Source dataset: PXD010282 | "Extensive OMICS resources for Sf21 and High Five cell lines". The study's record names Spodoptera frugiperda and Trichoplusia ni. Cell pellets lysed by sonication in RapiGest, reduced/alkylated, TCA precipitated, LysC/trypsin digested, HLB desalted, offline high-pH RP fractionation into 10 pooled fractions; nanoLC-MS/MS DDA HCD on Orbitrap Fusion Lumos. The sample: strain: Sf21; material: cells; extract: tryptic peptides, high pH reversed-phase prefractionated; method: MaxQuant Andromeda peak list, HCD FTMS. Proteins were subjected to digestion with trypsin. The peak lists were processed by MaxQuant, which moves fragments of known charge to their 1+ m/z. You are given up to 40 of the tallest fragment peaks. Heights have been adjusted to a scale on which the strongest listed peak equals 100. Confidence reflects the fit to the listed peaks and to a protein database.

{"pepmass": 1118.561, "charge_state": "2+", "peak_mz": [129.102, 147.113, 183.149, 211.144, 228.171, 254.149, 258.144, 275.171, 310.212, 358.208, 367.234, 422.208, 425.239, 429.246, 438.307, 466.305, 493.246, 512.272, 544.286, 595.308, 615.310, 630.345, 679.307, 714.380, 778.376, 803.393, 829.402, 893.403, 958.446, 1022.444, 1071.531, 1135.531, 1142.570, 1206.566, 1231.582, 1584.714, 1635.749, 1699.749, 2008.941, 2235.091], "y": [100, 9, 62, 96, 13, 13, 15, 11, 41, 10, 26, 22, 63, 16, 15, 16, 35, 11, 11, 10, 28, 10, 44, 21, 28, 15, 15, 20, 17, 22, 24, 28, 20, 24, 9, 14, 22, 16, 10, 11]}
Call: VKPLVDSTW(+3.99)ALEDVGEAM(+15.99)QK
Reliability: highly likely, 85%
Other contenders: something else, less likely, 15%
Chemical formula: C97H158N24O34S | Monoisotopic mass: 2235.1093 Da | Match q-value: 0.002 | Measured neutral mass: 2235.107 Da
Fragment annotation:
- 147.113: y1
- 275.171: y2
- 422.208: y3
- 493.246: y4
- 679.307: y6
- 778.376: y7
- 893.403: y8
- 1022.444: y9
- 1135.531: y10
- 1206.566: y11
- 1584.714: y14
- 1699.749: y15
- 2008.941: y18
- 228.171: b2
- 438.307: b4
- 129.102: y1-H2O
- 258.144: y2-NH3
- 358.208: y3-CH4SO
- 429.246: y4-CH4SO
- 615.310: y6-CH4SO
- 714.380: y7-CH4SO
- 829.402: y8-CH4SO
- 958.446: y9-CH4SO
- 1071.531: y10-CH4SO
- 1142.570: y11-CH4SO
- 1635.749: y15-CH4SO
- 211.144: b2-NH3
- 310.212: internal-PLV
- 425.239: internal-PLVD
- 512.272: internal-PLVDS